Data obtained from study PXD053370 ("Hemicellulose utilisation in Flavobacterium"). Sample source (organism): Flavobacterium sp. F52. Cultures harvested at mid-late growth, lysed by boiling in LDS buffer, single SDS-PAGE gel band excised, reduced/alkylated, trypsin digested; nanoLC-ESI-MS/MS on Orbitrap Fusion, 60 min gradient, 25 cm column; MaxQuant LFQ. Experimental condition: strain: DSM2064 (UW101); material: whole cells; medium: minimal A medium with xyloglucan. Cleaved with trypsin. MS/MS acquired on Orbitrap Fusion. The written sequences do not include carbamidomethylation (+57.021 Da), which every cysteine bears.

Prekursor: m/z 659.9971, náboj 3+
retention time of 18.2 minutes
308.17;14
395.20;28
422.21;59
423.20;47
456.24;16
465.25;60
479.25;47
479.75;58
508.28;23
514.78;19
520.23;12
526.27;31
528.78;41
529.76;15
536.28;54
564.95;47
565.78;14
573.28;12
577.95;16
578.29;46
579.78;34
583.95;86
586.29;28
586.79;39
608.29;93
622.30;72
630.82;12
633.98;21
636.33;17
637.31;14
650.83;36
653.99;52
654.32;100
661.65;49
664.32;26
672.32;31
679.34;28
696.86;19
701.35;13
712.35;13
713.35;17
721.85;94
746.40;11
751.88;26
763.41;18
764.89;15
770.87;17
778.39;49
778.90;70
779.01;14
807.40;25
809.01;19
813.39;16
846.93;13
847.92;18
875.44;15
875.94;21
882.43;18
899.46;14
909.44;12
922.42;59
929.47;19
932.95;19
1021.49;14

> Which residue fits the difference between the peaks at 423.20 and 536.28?
Delta = 113.08; match: leucine or isoleucine (L/I) (residue mass 113.08).

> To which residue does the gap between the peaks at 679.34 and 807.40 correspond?
They sit 128.06 apart, and that matches glutamine (Q) (residue mass 128.06).

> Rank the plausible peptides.
LDGHIVQGHVDQTGTCIK (secure)

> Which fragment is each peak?
654.32: parent-17(3+), 721.85: y13(2+), 608.29: y11(2+), 583.95: y16(3+), 622.30: y17(3+), 778.90: y14(2+) isotope, 922.42: y8, 536.28: b5, 653.99: parent-18(3+), 778.39: y14(2+), 479.25: b9(2+), 564.95: y15(3+), 423.20: b4, 578.29: y5, 528.78: b10(2+), 586.79: b11(2+) isotope, 579.78: y10(2+), 672.32: y12(2+), 586.29: b11(2+), 395.20: y7-18(2+), 679.34: y6, 807.40: y7, 508.28: a5, 875.94: y16(2+) isotope, 932.95: y17(2+), 763.41: b7, 713.35: y13-17(2+), 770.87: b15-18(2+), 875.44: y16(2+), 1021.49: y9, 308.17: int GHI, 846.93: y15(2+)